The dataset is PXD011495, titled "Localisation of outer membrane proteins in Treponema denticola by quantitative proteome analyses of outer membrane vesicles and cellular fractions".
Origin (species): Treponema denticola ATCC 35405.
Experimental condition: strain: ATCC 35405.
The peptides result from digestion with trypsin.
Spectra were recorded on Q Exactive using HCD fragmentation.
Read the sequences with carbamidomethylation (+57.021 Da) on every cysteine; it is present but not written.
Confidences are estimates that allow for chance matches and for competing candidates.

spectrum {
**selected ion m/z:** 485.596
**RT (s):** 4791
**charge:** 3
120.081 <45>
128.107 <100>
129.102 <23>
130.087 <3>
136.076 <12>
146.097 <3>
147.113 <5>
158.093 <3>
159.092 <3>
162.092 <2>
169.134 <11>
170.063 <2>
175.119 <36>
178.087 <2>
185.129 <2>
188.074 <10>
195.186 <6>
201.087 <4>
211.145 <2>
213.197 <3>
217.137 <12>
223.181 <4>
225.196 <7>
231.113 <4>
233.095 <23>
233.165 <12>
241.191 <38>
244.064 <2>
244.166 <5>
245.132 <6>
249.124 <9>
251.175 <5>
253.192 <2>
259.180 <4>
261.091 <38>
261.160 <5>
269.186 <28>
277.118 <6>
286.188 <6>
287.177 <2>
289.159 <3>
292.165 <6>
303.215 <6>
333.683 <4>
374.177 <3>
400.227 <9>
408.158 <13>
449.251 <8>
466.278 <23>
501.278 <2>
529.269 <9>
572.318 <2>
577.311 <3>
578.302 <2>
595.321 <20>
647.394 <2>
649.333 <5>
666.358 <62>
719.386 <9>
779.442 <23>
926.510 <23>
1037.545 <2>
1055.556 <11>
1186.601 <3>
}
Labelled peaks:
175.119: y1 +R
303.215: y2 +K
466.278: y3 +Y
595.321: y4 +E
666.358: y5 +A
333.683: y5(2+)
779.442: y6 +I
926.510: y7 +F
1055.556: y8 +E
1186.601: y9 +M
269.186: b2 +[+42.0106]-II
400.227: b3 +M
529.269: b4 +E
158.093: y1-NH3
286.188: y2-NH3
449.251: y3-NH3
577.311: y4-H2O
289.159: y4-H2O(2+)
649.333: y5-NH3
1037.545: y8-H2O
251.175: b2-H2O
128.107: a1
241.191: a2
501.278: a4
185.129: internal IA
201.087: internal AE
217.137: internal IM-CO
233.095: internal ME-CO
233.165: internal FI-CO
245.132: internal IM
249.124: internal EF-CO
261.091: internal ME
261.160: internal FI
277.118: internal EF
292.165: internal YK
374.177: internal IME
408.158: internal MEF
120.081: immonium F
136.076: immonium Y
Call: [+42.0106]-IIMEFIAEYKR
Estimated confidence: 85%
Mods: acetylation on the N-terminus
Molecular formula: C68H107N15O18S
Calculated mass: 1453.7639 Da
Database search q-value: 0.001
Protein's organism: Treponema denticola